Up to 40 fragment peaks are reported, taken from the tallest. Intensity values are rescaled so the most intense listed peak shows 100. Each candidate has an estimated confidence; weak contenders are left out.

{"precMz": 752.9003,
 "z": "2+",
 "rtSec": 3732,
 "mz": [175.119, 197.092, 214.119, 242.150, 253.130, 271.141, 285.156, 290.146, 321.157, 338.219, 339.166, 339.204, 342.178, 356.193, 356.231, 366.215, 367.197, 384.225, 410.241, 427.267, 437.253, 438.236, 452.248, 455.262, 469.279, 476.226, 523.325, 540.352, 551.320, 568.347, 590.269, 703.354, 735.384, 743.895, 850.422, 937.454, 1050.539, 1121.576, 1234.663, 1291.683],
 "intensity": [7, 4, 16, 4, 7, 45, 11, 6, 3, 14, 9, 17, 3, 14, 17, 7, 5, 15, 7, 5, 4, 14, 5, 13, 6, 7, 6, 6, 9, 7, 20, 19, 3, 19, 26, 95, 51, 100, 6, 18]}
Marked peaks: y1 +R 175.119; y2 +D 290.146; y3 +W 476.226; y4 +N 590.269; y5 +L 703.354; y6 +F 850.422; y7 +S 937.454; y8 +I 1050.539; y9 +A 1121.576; y10 +I 1234.663; y11 +G 1291.683; b2 +VN 214.119; b3 +G 271.141; b4 +I 384.225; b5 +A 455.262; b6 +I 568.347; b2-NH3 197.092; b3-H2O 253.130; b4-H2O 366.215; b4-NH3 367.197; b5-H2O 437.253; b5-NH3 438.236; b6-NH3 551.320; a4 356.231; a5 427.267; a6 540.352; precursor-H2O++ 743.895; internal GIA 242.150; internal NGI 285.156; internal NGIA 356.193
Match: VNGIAISFLNWDR, 90% / NVGIAISFLNWDR, 5%
The peaks leave doubt about the order of one residue pair.
Modifications: none; Mass error: +1.7 ppm; Share of listed intensity explained: 89%; Order not shown by the fragments: V1-N2

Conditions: Taxonomy: Homo sapiens. Fragmentation | HCD.